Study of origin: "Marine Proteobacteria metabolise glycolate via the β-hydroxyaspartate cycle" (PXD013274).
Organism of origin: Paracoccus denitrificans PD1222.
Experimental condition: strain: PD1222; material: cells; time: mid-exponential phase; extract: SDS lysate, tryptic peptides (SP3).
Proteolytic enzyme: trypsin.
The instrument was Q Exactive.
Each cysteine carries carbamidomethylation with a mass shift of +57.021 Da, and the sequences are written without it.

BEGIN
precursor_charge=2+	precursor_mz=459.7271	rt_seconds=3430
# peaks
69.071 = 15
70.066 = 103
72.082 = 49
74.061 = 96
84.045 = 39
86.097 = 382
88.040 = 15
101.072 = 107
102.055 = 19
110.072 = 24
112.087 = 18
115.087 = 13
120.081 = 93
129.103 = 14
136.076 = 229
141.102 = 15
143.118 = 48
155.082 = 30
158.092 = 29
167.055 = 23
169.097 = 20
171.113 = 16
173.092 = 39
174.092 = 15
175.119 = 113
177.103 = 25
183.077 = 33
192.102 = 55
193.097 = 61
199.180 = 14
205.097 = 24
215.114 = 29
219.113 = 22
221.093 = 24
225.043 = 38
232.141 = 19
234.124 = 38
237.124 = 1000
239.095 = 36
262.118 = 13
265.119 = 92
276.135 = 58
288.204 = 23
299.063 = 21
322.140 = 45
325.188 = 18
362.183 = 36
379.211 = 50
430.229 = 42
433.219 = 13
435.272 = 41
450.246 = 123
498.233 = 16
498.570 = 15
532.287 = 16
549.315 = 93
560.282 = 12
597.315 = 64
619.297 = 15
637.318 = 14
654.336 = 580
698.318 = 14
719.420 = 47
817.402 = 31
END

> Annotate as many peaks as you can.
175.119 = y1 +R; 232.141 = y2 +G; 379.211 = y3 +F; 450.246 = y4 +A; 597.315 = y5 +F; 654.336 = y6 +G; 817.402 = y7 +Y; 265.119 = b2 +TY; 322.140 = b3 +G; 158.092 = y1-NH3; 215.114 = y2-NH3; 362.183 = y3-NH3; 433.219 = y4-NH3; 74.061 = a1; 237.124 = a2; 177.103 = int(GF-CO); 193.097 = int(YG-CO); 205.097 = int(GF); 219.113 = int(FA); 221.093 = int(YG); 276.135 = int(GFA); 112.087 = imm. R-NH3; 120.081 = imm. F; 136.076 = imm. Y

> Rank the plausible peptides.
TYGFAFGR
Est. probability: 99%

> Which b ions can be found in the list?
b2 and b3.

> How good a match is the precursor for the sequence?
Referenced to the computed m/z of 459.7271, the error is +0.1 ppm.

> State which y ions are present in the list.
y1, y2, y3, y4, y5, y6 and y7.

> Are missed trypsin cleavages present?
None were missed.